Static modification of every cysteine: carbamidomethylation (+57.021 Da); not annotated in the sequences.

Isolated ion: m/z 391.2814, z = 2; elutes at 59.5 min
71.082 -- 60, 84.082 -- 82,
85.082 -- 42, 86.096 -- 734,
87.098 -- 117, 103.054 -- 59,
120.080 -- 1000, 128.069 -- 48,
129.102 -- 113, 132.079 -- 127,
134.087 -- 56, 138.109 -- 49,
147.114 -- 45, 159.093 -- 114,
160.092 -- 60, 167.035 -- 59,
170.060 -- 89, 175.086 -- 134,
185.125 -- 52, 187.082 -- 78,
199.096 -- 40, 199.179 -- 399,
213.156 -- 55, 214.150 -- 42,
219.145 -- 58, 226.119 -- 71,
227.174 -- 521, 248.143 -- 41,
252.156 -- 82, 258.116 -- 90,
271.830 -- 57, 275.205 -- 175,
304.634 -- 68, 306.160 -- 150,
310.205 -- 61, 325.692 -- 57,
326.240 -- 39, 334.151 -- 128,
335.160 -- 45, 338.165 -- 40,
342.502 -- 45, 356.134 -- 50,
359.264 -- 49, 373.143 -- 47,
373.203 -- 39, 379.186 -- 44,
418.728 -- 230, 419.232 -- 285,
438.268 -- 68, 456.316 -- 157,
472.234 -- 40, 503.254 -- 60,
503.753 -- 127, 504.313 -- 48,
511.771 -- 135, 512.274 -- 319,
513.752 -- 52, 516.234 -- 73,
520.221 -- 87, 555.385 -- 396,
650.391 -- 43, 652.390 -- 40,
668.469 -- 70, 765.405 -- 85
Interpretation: LIVPVLK (confidence 0.95)
Mods: none
Chemical formula: C39H72N8O8
Backbone bonds with an ion: 5 of 6
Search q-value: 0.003
Protein match: Poly(RC)-binding protein 3 (L484_005636, W9SIR6)
Protein positions: 92-98
Measured neutral mass: 780.548 Da
Order not fixed by the main ion series: V5-L6
Annotation: 147.114 = y1, 359.264 = y3, 456.316 = y4, 555.385 = y5, 668.469 = y6, 227.174 = b2, 326.240 = b3, 129.102 = y1-H2O, 199.179 = a2, 84.082 = Imm-K-NH3, 86.096 = Imm-L/I, 87.098 = Imm-L/I isotope

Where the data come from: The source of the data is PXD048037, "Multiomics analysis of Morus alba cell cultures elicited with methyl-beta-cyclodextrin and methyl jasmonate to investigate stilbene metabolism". The analysed material came from Morus alba. The sample: material: suspension culture cells; extract: total protein, phenol extraction, tryptic digest. The peptides come from proteins digested with trypsin. Instrument and fragmentation method: 6550 iFunnel Q-TOF LC/MS, CID.